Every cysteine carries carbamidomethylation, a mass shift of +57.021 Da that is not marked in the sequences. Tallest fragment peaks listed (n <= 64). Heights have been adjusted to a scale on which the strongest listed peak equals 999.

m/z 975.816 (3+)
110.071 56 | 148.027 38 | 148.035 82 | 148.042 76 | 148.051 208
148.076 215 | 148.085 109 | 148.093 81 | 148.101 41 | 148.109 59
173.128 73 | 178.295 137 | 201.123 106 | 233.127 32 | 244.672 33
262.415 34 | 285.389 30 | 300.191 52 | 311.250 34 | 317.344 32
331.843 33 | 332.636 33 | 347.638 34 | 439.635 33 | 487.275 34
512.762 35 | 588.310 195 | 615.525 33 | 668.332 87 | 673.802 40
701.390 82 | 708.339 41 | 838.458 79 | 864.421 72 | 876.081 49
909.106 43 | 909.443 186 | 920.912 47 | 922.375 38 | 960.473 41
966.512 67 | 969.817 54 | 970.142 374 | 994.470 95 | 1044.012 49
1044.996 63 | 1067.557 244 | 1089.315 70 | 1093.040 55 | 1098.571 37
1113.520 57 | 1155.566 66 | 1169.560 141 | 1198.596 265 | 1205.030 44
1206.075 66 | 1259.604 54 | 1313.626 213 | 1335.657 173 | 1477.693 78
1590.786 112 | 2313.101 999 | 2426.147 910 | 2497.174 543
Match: SLVQANPEVAMDSIIHMTQHISPTQR, carrying a sodium ion in place of a proton (+21.982 Da) at an undetermined site 90%
Source protein: Acetyl-CoA carboxylase 1 (ACACA, Q13085); Species: Homo sapiens; Measured neutral mass: 2924.426 Da
Fragment assignments:
110.071: immonium H
173.128: a2
201.123: b2
300.191: b3
588.310: y5
668.332: y11 2+
701.390: y6
838.458: y7
864.421: b16 2+
876.081: y23 3+
909.106: y24 3+
966.512: y8
969.817: precursor-H2O 3+
970.142: precursor-NH3 3+
994.470: y17 2+
1044.012: y18 2+
1067.557: y9
1169.560: b21 2+
1198.596: y10
1313.626: y23 2+
1335.657: y11
1477.693: b14
1590.786: b15
2313.101: y20

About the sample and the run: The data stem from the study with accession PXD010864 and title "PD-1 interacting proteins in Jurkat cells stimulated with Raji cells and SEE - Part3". Origin (species): Homo sapiens. Sample conditions: strain: Jurkat T cells with Raji B cells; material: cell lysate; extract: Strep-Tactin affinity purification of PD-1 complexes. Cleaved with trypsin. The instrument in this experiment was Orbitrap Fusion Lumos. Fragment peaks have been charge-reduced to 1+ wherever their charge could be determined.